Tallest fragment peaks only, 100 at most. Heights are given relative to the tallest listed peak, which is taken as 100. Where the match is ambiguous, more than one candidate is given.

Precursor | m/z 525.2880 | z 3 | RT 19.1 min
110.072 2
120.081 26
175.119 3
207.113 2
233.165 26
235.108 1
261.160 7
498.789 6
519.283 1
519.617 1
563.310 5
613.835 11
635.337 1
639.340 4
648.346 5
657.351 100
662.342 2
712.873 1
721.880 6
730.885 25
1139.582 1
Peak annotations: [(110.072, "imm H"), (120.081, "imm F"), (175.119, "y1"), (207.113, "internal FS-28"), (233.165, "a2"), (235.108, "internal FS"), (261.160, "b2"), (498.789, "y8^2+"), (519.283, "p-18^3+"), (519.617, "p-17^3+"), (563.310, "y9^2+"), (613.835, "y10^2+"), (648.346, "y11-18^2+"), (657.351, "y11^2+"), (721.880, "y12-18^2+"), (730.885, "y12^2+")]
Top candidate: LFSTETSLQVHRR
Confidence: almost certain
PTMs: none
Elemental formula: C68H112N22O21
Monoisotopic mass: 1572.8372 Da
Matched intensity: 96%
Bond coverage: 6 of 12
Protein: Zinc finger protein 574 (ZNF574, Q6ZN55)
Location: 746-758
Taxon: Homo sapiens
Observed mass: 1572.842 Da

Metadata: In terms of species, the sample is from Homo sapiens. Protein digestion was performed with trypsin. The peptide ions were fragmented by HCD.